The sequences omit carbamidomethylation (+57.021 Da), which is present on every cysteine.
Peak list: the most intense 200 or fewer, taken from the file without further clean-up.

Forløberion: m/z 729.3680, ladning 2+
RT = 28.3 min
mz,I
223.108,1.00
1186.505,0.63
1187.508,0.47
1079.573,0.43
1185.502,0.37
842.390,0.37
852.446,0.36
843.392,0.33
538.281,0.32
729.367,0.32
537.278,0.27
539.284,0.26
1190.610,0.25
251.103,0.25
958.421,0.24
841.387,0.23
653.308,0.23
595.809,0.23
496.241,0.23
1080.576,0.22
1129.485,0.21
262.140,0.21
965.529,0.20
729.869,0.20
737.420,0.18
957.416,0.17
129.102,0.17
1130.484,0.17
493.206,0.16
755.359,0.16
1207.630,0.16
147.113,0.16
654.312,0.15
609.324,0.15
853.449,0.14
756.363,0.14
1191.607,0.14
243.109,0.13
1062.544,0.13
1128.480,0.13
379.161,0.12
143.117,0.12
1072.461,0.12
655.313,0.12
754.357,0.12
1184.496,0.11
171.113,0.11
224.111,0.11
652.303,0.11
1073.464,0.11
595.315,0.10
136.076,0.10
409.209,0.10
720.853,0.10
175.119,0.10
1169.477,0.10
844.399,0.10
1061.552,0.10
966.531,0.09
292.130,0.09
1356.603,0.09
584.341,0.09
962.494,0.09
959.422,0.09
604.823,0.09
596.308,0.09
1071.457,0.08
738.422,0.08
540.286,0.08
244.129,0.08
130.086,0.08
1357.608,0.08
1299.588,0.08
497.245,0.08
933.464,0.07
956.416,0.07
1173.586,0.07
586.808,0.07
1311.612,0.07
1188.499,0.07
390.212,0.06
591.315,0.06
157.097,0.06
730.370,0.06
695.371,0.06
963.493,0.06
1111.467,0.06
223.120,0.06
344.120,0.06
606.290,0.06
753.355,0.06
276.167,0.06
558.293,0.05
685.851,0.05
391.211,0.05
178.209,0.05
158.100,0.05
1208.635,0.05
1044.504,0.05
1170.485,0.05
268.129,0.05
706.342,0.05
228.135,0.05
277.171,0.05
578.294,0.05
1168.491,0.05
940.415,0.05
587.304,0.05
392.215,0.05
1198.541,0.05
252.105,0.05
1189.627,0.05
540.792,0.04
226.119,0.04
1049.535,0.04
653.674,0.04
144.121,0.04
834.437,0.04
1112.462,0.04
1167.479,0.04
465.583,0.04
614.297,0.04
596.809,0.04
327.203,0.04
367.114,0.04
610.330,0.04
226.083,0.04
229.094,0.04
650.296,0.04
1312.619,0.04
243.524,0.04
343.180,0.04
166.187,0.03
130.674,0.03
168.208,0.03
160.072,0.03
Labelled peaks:
m/z 147.113: y1+
m/z 262.140: y2+
m/z 409.209: y3+
m/z 496.241: y4+
m/z 609.324: y5+
m/z 737.420: y6+
m/z 852.446: y7+
m/z 965.529: y8+
m/z 1079.573: y9+
m/z 1207.630: y10+
m/z 685.851: y11++
m/z 251.103: b2+
m/z 379.161: b3+
m/z 493.206: b4+
m/z 606.290: b5+
m/z 962.494: b8+
m/z 1049.535: b9+
m/z 1311.612: b11+
m/z 129.102: y1-H2O+
m/z 130.086: y1-NH3+
m/z 244.129: y2-H2O+
m/z 591.315: y5-H2O+
m/z 834.437: y7-H2O+
m/z 1062.544: y9-NH3+
m/z 1189.627: y10-H2O+
m/z 1190.610: y10-NH3+
m/z 595.315: y10-H2O++
m/z 595.809: y10-NH3++
m/z 223.108: a2+
m/z 578.294: a5+
m/z 720.853: prec-NH3++
m/z 729.367: prec++
m/z 228.135: int NI
m/z 243.109: int QN
m/z 292.130: int YQ
m/z 136.076: immonium Y
m/z 224.111: a2+ 13C
m/z 252.105: b2+ 13C
m/z 497.245: y4+ 13C
m/z 596.308: y10-NH3++ 13C
m/z 596.809: y10-NH3++ 13C2
m/z 610.330: y5+ 13C
m/z 729.869: prec++ 13C
m/z 730.370: prec++ 13C2
m/z 738.422: y6+ 13C
m/z 853.449: y7+ 13C
m/z 963.493: b8+ 13C
m/z 966.531: y8+ 13C
m/z 1080.576: y9+ 13C
m/z 1191.607: y10-NH3+ 13C
m/z 1208.635: y10+ 13C
m/z 1312.619: b11+ 13C
Interpretation: SYQNIDKLSFDK 99%
Modifications: none
Molecular formula: C65H100N16O22
Intensity explained: 45%
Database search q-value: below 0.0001
Organism: Flavobacterium johnsoniae

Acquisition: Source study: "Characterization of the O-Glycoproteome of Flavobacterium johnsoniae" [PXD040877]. The sample was sourced from Flavobacterium johnsoniae UW101. Experimental condition: strain: UW101; extract: SDS-PAGE gel bands, trypsin digest. Digestion enzyme: trypsin. For these measurements the instrument was Orbitrap Fusion Lumos.